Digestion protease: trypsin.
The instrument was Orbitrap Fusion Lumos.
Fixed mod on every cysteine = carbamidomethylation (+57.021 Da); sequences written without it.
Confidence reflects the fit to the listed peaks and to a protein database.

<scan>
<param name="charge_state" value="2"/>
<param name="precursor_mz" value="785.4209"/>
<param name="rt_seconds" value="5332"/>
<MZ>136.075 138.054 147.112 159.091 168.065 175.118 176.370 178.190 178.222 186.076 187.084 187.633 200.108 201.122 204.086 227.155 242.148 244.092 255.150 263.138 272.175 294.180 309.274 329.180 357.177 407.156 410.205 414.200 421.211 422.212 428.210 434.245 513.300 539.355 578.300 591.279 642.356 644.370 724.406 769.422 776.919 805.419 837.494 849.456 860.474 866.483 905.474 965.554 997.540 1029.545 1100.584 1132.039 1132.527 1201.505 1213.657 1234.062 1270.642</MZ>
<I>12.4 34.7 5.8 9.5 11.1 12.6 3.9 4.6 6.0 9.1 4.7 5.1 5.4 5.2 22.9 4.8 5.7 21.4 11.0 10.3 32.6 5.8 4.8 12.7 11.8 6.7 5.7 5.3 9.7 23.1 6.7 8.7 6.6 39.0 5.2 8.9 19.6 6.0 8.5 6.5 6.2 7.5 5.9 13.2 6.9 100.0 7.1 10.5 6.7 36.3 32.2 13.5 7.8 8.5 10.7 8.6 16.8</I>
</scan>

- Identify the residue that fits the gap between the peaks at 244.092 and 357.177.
  That is a gap of 113.085, so it matches leucine or isoleucine (L/I) (residue mass 113.084).

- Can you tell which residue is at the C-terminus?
  Arginine, written R.

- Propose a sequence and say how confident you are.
  #1 GADILAYPPVVAGGNR: 99%

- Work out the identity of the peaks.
  imm(Y) = 136.08, y1 = 175.12, b3 = 244.09, PPV internal = 294.18, a4 = 329.18, b4 = 357.18, y8 = 769.42, parent-NH3^2 = 776.92, y9-NH3 = 849.46, y9 = 866.48, b10 = 997.54, y10 = 1029.55, y11 = 1100.58, y12 = 1213.66

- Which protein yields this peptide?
  Xaa-Pro aminopeptidase 3 (XPNPEP3, Q9NQH7), residues 294 to 309.

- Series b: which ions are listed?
  b3, b4 and b10.

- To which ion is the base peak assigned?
  The ion y9 gives the peak at m/z 866.483; it corresponds to the last 9 residues (PPVVAGGNR), charge 1+.